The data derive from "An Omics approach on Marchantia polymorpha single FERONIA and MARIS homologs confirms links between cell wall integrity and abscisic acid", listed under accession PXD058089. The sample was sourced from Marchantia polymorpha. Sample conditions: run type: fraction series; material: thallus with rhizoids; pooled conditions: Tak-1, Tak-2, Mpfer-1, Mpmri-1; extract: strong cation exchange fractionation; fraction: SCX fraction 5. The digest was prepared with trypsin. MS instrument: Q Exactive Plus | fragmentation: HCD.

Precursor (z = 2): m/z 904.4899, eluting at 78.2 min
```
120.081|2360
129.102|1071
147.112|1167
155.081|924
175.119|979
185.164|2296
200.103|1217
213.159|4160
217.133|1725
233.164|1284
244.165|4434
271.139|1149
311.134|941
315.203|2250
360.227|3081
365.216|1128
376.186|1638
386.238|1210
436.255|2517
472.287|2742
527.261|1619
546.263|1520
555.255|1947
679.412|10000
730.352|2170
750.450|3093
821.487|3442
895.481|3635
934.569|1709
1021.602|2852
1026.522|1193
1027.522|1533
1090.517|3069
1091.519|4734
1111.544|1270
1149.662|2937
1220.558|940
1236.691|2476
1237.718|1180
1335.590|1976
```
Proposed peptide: QAAGPFSGASLAAPPVAAPK
How sure: near certain
Mods: none
Theoretical neutral mass: 1806.9628 Da
Precursor mass error: +1.3 ppm
Share of listed intensity explained: 59%
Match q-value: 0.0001
Neutral mass: 1806.965 Da
Order not fixed by the main ion series: Q1-A2, G4-F6, G8-A9, P14-V16
Peak annotations:
```
120.081|2360 immonium F
129.102|1071 y1-H2O
147.112|1167 y1
155.081|924 internal GP
175.119|979 none
185.164|2296 none
200.103|1217 b2
213.159|4160 none
217.133|1725 none
233.164|1284 none
244.165|4434 y2
271.139|1149 b3
311.134|941 b4-NH3
315.203|2250 y3
360.227|3081 none
365.216|1128 internal APPV
376.186|1638 none
386.238|1210 y4
436.255|2517 internal PPVAA
472.287|2742 none
527.261|1619 none
546.263|1520 none
555.255|1947 b6-NH3
679.412|10000 y7
730.352|2170 none
750.450|3093 y8
821.487|3442 y9
895.481|3635 precursor-H2O²⁺
934.569|1709 y10
1021.602|2852 y11
1026.522|1193 none
1027.522|1533 none
1090.517|3069 none
1091.519|4734 none
1111.544|1270 b13-H2O
1149.662|2937 y13
1220.558|940 none
1236.691|2476 y14
1237.718|1180 none
1335.590|1976 none
```